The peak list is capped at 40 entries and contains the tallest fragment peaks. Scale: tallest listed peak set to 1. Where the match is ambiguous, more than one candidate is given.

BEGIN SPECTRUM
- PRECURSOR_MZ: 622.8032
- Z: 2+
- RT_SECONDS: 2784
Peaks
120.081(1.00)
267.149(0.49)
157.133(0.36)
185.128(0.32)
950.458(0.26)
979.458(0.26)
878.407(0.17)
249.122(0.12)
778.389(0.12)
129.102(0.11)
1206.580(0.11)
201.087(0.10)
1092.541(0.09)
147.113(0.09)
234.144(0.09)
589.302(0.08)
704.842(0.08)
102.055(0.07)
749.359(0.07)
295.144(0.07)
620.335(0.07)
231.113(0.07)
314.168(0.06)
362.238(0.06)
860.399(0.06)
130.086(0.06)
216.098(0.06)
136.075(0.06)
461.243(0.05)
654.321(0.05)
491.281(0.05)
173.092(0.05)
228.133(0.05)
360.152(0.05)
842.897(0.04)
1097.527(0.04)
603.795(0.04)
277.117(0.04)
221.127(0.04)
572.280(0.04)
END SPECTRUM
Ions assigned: 120.081 -> imm(F); 129.102 -> y1-H2O; 130.086 -> y1-NH3; 147.113 -> y1; 157.133 -> int AI-CO; 185.128 -> int AI; 267.149 -> a2; 295.144 -> b2; 950.458 -> y10; 1097.527 -> y11
Best match: FFGDSAASMAIK
Est. probability: 0.90
Other candidates: none close
Elemental formula: C56H85N13O17S; Precursor error: +0.9 ppm; Share of listed intensity explained: 55%; Backbone bonds with an ion: 3 of 11; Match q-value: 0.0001; From protein: Hypoxia up-regulated protein 1 (HYOU1, Q9Y4L1); Protein's organism: Homo sapiens

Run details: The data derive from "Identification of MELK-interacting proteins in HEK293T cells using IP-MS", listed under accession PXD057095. The sample was prepared from Homo sapiens. Experimental condition: strain: HEK293T; material: cell lysate; extract: anti-FLAG immunoprecipitate, 3×FLAG peptide eluate; time: 48 h after transfection. The peptides come from proteins digested with trypsin. The fragmentation method was HCD, and the measurements were made on Q Exactive HF.